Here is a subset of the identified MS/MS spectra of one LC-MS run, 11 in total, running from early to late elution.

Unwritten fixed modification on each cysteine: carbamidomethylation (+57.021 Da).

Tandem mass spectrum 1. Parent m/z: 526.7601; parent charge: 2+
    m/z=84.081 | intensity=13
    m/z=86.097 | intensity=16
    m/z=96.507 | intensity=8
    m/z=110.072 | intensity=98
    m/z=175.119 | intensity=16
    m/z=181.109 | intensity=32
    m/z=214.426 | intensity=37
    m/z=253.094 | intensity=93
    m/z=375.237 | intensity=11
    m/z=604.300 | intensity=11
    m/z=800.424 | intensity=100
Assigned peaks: 800.424 -> y8+, 110.072 -> Imm-H, 253.094 -> b2+, 175.119 -> y1+, 86.097 -> Imm-L/I, 604.300 -> y6+, 375.237 -> y3+
Putative peptide: HDPVGGDISR (90%)
Modified residues: none
Taxon: Dreissena polymorpha

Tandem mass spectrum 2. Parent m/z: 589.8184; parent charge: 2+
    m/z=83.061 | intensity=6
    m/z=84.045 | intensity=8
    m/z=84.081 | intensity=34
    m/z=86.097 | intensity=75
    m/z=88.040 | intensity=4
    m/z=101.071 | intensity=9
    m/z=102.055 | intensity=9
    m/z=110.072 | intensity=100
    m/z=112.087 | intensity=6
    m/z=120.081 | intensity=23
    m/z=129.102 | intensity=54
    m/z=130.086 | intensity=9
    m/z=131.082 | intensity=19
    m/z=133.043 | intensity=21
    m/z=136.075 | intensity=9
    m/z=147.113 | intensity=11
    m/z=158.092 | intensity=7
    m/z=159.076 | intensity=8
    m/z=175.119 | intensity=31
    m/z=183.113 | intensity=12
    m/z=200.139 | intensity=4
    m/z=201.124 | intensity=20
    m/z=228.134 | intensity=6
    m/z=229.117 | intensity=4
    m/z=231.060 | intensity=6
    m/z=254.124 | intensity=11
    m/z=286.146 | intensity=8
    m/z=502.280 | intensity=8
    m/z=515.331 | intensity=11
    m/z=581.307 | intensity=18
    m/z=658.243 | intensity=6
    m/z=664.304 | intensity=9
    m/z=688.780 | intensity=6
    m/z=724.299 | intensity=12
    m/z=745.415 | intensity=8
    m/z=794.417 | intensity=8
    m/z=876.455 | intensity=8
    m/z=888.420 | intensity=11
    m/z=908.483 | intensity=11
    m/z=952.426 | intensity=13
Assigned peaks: 86.097 -> Imm-L/I, 175.119 -> y1+, 581.307 -> prec-NH3++, 515.331 -> y4+, 908.483 -> y7+, 254.124 -> b2-NH3+, 136.075 -> Imm-Y, 101.071 -> Imm-Q, 664.304 -> b5+, 102.055 -> Imm-E, 286.146 -> y2-NH3+, 745.415 -> y6+, 876.455 -> b7+, 84.045 -> Imm-E-H2O, 158.092 -> y1-NH3+, 112.087 -> Imm-R-NH3
Putative peptide: NRYTELVQR (99%)
Modified residues: none
Taxon: Dreissena polymorpha

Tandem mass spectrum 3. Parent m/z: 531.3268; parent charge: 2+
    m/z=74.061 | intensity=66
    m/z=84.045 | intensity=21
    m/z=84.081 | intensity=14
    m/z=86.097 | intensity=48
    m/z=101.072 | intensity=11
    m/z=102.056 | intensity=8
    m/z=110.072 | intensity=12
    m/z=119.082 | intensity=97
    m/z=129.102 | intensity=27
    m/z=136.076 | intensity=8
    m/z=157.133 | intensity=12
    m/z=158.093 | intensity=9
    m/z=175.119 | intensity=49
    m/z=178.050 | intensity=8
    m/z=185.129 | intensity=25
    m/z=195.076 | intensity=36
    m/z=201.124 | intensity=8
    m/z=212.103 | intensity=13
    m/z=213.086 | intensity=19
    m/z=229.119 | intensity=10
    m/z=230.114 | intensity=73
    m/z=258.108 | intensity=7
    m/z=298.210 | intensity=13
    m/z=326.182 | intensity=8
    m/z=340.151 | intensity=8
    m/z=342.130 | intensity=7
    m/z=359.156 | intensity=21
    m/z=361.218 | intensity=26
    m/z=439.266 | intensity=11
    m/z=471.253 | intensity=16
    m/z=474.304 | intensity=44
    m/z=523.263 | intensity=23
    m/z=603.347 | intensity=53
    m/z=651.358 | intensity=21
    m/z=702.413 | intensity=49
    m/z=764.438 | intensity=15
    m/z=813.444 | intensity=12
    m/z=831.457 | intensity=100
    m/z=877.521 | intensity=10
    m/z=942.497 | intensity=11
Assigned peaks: 175.119 -> y1+, 86.097 -> Imm-L/I, 185.129 -> b2+, 523.263 -> y4+, 651.358 -> y5+, 84.045 -> Imm-Q-NH3, 764.438 -> y6+, 84.081 -> Imm-K-NH3, 298.210 -> b3+, 157.133 -> a2+, 101.072 -> Imm-Q, 439.266 -> y7++, 877.521 -> y7+, 158.093 -> y1-NH3+, 136.076 -> Imm-Y, 326.182 -> y5++
Putative peptide: IALLKGYQR (99%)
Modified residues: none
Taxon: Dreissena polymorpha

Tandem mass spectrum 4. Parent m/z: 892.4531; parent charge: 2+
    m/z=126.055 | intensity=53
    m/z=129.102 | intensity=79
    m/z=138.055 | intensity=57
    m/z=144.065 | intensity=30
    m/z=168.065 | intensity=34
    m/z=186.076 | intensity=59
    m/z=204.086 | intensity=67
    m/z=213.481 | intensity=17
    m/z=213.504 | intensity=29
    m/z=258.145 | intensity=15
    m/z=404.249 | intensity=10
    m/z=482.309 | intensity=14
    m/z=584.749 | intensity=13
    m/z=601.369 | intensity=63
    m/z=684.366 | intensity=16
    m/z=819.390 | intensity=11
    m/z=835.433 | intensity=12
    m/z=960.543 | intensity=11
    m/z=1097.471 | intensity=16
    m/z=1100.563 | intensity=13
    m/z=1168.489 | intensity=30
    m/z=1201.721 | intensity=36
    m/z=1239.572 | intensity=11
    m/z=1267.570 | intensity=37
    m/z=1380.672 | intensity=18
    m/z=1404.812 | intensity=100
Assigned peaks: 129.102 -> y1-H2O+, 1267.570 -> b11+, 1168.489 -> b10+, 1380.672 -> b12+, 1097.471 -> b9+, 258.145 -> y2-H2O+, 584.749 -> b10++, 819.390 -> b14++, 1239.572 -> a11+, 404.249 -> y3+
Putative peptide: DYRGNTQFDAVIKEK (90%)
Modified residues: none
Taxon: Dreissena polymorpha

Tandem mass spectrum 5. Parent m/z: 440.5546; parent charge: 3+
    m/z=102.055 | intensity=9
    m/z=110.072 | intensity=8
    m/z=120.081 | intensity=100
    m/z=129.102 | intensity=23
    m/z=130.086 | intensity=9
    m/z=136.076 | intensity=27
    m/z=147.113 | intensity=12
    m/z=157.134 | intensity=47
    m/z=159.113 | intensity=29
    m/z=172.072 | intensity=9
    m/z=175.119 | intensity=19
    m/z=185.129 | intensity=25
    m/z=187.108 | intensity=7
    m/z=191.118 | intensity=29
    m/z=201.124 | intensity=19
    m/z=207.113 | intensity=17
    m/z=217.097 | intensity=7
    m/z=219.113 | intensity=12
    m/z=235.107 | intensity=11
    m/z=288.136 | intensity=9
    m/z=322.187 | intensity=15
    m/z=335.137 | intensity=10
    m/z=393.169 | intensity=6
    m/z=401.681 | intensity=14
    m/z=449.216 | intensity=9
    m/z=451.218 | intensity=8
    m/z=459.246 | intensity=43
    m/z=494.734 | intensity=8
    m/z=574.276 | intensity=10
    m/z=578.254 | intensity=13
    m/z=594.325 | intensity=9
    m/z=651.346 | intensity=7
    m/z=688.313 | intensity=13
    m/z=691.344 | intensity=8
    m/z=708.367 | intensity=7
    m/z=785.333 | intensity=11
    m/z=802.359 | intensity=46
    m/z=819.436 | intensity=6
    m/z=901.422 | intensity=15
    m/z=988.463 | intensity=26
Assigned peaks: 120.081 -> Imm-F, 157.134 -> a2+, 802.359 -> y6+, 459.246 -> y3+, 191.118 -> internal AF-CO, 159.113 -> internal SV-CO, 988.463 -> y8+, 185.129 -> b2+, 175.119 -> y1+, 207.113 -> internal FS-CO, 322.187 -> y2+, 901.422 -> y7+, 401.681 -> y6++, 688.313 -> y5+, 219.113 -> internal AF, 235.107 -> internal FS, 785.333 -> y6-NH3+, 574.276 -> y4+, 110.072 -> Imm-H, 494.734 -> y8++, 451.218 -> y7++, 187.108 -> internal SV, 217.097 -> internal FS-H2O, 393.169 -> y6-NH3++
Putative peptide: IAFSVNNDHFR (99%)
Modified residues: none
Taxon: Dreissena polymorpha

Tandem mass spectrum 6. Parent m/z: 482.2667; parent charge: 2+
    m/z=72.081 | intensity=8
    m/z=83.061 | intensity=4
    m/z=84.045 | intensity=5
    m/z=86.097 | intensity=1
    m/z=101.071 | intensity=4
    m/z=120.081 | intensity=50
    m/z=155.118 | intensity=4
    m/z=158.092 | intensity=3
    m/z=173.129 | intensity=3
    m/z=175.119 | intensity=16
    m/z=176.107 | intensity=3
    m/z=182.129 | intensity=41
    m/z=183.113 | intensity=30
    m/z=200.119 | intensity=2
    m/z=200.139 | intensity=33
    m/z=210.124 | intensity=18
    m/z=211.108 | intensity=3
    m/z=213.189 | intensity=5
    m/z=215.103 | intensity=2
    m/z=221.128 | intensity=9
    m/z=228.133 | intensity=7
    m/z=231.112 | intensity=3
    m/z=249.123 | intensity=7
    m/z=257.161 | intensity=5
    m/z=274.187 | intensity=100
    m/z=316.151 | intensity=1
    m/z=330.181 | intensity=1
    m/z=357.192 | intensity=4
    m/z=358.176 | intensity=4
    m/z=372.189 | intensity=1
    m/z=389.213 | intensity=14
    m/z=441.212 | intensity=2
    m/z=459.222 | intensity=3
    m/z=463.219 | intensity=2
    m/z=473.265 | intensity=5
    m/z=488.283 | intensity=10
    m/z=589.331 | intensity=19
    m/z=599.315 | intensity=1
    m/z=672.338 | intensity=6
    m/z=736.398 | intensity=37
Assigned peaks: 274.187 -> y2+, 120.081 -> Imm-F, 736.398 -> y6+, 200.139 -> a2+, 589.331 -> y5+, 210.124 -> b2-H2O+, 175.119 -> y1+, 389.213 -> y3+, 488.283 -> y4+, 221.128 -> internal FT-CO, 72.081 -> Imm-V, 228.133 -> b2+, 249.123 -> internal FT, 672.338 -> b6-H2O+, 84.045 -> Imm-Q-NH3, 473.265 -> prec-H2O++, 257.161 -> y2-NH3+, 358.176 -> b3-NH3+, 101.071 -> a1+, 357.192 -> b3-H2O+, 231.112 -> internal FT-H2O, 211.108 -> b2-NH3+, 158.092 -> y1-NH3+, 459.222 -> b4-NH3+, 463.219 -> internal FTVD, 215.103 -> internal VD, 316.151 -> internal TVD, 372.189 -> y3-NH3+
Putative peptide: QVFTVDVR (99%)
Modified residues: none
Taxon: Dreissena polymorpha

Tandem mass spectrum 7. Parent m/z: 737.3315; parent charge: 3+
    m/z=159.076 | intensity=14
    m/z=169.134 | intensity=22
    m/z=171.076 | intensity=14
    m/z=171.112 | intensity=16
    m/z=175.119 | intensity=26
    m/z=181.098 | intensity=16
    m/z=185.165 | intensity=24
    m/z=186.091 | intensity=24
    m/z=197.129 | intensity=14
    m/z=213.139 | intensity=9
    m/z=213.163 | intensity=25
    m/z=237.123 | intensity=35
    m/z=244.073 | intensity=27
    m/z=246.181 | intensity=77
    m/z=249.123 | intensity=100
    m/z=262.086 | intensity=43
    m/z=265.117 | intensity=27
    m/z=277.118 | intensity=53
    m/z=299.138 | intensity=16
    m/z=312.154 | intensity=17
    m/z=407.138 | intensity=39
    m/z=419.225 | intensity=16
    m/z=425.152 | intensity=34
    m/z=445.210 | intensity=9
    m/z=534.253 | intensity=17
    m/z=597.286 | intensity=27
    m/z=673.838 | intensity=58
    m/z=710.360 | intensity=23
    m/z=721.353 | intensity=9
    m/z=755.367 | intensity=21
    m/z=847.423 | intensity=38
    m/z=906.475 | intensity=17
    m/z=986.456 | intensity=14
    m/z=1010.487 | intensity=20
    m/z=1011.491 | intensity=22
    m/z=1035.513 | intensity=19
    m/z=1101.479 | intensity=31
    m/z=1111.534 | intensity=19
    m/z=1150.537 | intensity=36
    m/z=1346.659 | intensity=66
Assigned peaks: 249.123 -> a2+, 246.181 -> y2+, 1346.659 -> y12+, 673.838 -> y12++, 277.118 -> b2+, 262.086 -> internal CT, 407.138 -> internal CTY-H2O, 1150.537 -> y10+, 237.123 -> internal TY-CO, 425.152 -> internal CTY, 265.117 -> internal TY, 244.073 -> internal CT-H2O, 169.134 -> internal PV-CO, 755.367 -> y13++, 1035.513 -> y9+, 906.475 -> y8+, 312.154 -> internal PVD, 197.129 -> internal PV, 721.353 -> y6+
Putative peptide: FECTYYPVDEGKCTVDVK (90%)
Modified residues: only the fixed ones
Taxon: Dreissena polymorpha

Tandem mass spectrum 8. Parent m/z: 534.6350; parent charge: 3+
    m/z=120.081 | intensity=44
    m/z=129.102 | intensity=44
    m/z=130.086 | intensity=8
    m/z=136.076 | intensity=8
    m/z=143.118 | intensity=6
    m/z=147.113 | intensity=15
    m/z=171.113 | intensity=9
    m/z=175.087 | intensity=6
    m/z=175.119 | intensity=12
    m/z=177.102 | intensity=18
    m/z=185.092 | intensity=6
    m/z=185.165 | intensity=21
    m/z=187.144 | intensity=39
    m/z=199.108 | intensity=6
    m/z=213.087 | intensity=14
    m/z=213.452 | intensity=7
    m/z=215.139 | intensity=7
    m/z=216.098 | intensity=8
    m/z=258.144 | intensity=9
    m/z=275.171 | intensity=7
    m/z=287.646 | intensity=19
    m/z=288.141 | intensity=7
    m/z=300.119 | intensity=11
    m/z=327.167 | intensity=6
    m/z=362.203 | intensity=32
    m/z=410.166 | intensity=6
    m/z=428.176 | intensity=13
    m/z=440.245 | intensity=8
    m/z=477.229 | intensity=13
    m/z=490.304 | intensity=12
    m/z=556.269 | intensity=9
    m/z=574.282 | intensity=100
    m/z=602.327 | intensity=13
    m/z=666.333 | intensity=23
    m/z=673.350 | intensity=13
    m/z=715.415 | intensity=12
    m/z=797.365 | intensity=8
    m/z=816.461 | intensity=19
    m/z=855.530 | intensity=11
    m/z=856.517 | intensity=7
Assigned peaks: 574.282 -> y5+, 129.102 -> y1-H2O+, 120.081 -> Imm-F, 187.144 -> a2+, 362.203 -> y3+, 287.646 -> y5++, 816.461 -> b8+, 147.113 -> y1+, 213.087 -> internal PD, 428.176 -> internal PDSQ, 477.229 -> y4+, 673.350 -> y6+, 490.304 -> b4+, 300.119 -> internal PDS, 171.113 -> internal GL, 258.144 -> y2-NH3+, 556.269 -> y5-H2O+, 130.086 -> y1-NH3+, 216.098 -> internal SQ, 215.139 -> b2+, 275.171 -> y2+, 327.167 -> internal PTAG, 185.092 -> internal PD-CO, 143.118 -> internal GL-CO, 199.108 -> internal PT
Putative peptide: TIKFPTAGLVPDSQK (99%)
Modified residues: none
Taxon: Dreissena polymorpha

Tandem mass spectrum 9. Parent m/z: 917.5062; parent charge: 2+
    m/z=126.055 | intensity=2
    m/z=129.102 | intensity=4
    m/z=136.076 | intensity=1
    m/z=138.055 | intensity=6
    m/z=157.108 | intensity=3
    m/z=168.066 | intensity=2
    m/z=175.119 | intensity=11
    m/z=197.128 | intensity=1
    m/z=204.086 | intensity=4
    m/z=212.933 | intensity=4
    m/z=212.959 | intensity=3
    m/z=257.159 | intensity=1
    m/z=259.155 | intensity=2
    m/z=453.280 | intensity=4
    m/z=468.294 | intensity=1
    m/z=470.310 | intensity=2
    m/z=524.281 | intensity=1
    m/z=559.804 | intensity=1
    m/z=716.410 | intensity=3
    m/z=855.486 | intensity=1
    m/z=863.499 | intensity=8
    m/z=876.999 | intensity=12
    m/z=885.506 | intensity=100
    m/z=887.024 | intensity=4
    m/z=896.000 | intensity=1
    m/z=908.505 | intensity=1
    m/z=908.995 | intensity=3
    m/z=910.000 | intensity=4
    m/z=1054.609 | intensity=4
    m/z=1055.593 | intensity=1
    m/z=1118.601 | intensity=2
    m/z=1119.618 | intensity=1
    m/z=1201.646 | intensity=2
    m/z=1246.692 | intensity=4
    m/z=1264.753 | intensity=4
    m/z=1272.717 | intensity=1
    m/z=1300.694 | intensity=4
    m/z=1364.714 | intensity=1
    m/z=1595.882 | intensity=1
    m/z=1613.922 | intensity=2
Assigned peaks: 885.506 -> prec-CH4SO++, 175.119 -> y1+, 453.280 -> y4-NH3+, 1054.609 -> y10-CH4SO+, 908.995 -> prec-NH3++, 716.410 -> b6+, 157.108 -> y1-H2O+, 1201.646 -> b11-CH4SO+, 470.310 -> y4+, 1118.601 -> b10+, 136.076 -> Imm-Y, 524.281 -> b9++, 257.159 -> y2-NH3+, 908.505 -> prec-H2O++, 1364.714 -> b12+, 559.804 -> b10++
Putative peptide: RFTTPLPYAAM(ox)VPVVR (90%)
Modified residues: oxidation on M11
Taxon: Dreissena polymorpha

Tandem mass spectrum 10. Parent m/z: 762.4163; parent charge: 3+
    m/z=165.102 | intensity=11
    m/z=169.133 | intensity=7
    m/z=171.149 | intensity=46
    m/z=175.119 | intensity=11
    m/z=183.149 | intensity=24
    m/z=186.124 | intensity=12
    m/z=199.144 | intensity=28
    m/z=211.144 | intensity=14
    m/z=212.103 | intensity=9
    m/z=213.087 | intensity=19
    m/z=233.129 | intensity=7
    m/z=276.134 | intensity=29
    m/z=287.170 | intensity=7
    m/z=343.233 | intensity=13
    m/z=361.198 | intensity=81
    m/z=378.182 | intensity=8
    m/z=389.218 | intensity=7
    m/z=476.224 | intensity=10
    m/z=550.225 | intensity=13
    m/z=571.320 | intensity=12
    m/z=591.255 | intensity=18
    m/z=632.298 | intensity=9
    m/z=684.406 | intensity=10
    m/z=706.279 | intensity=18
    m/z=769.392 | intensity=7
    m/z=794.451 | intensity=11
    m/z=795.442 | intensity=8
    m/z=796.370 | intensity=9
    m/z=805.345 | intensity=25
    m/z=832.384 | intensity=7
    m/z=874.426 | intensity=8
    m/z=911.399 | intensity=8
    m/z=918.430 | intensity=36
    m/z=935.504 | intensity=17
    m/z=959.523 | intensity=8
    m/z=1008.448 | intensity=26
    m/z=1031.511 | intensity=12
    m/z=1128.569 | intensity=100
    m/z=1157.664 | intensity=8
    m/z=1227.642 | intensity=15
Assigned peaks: 1128.569 -> y9+, 361.198 -> y2+, 171.149 -> a2+, 918.430 -> y7+, 276.134 -> internal FQ, 199.144 -> b2+, 805.345 -> y6+, 183.149 -> internal PI-CO, 706.279 -> y5+, 591.255 -> y4+, 1227.642 -> y10+, 211.144 -> internal PI, 186.124 -> internal GK, 1031.511 -> y8+, 175.119 -> y1+, 684.406 -> b13++, 476.224 -> y3+, 1157.664 -> b11+, 287.170 -> internal TGK, 389.218 -> internal FQL
Putative peptide: VVFQLANTGKVPILVDDDWR (99%)
Modified residues: none
Taxon: Dreissena polymorpha

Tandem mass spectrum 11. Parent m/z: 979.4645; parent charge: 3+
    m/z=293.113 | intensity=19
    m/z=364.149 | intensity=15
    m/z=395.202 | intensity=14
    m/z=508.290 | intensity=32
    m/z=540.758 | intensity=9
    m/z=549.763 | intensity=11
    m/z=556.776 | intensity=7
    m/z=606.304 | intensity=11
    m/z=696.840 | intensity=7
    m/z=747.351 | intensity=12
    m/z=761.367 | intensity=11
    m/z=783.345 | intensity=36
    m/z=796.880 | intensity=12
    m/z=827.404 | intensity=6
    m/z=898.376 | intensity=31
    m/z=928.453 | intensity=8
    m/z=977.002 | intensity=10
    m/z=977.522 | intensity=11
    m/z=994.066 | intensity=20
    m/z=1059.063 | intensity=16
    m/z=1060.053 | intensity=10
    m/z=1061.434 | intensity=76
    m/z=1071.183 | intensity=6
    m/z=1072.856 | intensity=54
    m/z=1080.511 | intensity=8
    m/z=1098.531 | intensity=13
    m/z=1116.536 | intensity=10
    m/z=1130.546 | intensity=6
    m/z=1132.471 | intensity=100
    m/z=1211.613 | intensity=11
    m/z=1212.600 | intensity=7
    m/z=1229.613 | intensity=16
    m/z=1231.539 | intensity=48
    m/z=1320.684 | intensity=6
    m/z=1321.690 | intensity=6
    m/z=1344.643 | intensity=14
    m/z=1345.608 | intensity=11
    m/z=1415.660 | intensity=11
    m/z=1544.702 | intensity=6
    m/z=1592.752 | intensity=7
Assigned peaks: 1132.471 -> y9+, 1061.434 -> y8+, 1231.539 -> y10+, 783.345 -> y6+, 508.290 -> y4+, 898.376 -> y7+, 293.113 -> internal YE, 1229.613 -> b12+, 364.149 -> internal YEA, 395.202 -> y3+, 1098.531 -> b11-H2O+, 796.880 -> b15++, 761.367 -> b14++, 606.304 -> b12-H2O++, 1211.613 -> b12-H2O+, 1415.660 -> y12+, 549.763 -> b11-H2O++, 1116.536 -> b11+, 928.453 -> b9+, 1592.752 -> b15+, 696.840 -> b13++, 827.404 -> b8+, 1544.702 -> y13+
Putative peptide: VPHASSTFTSTLYEALVAYDCDLGYR (99%)
Modified residues: only the fixed ones
Taxon: Dreissena polymorpha

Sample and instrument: Sampled organism(s): Dreissena polymorpha. Proteins were digested with trypsin. The mass spectrometer was Q Exactive HF.